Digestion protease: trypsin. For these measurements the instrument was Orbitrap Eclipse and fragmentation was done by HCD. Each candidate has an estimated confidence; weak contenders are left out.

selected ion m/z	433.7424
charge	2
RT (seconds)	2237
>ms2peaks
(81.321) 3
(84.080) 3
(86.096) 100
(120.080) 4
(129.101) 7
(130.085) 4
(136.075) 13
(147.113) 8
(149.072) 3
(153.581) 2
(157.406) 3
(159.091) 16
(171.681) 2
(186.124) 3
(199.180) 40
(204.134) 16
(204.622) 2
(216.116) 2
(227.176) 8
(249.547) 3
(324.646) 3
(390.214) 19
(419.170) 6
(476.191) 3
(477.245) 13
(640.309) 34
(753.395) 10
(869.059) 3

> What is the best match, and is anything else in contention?
- IIYSWGK [0.99]

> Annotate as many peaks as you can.
Imm-K-NH3 84.080, Imm-L/I 86.096, y1-H2O 129.101, y1-NH3 130.085, Imm-Y 136.075, y1 147.113, Imm-W 159.091, y2-H2O 186.124, a2 199.180, y2 204.134, b2 227.176, y3 390.214, y4 477.245, y5 640.309, y6 753.395

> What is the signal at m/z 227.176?
m/z 227.176, ion b2, the first 2 residues (II), charge 1+.

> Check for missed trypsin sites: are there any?
No.

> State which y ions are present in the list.
y1, y2, y3, y4, y5 and y6.

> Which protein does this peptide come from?
Probable sucrose-phosphatase 3b (SPP3B, Q93XN8), residues 160 to 166; number of other genes with the same peptide: 1.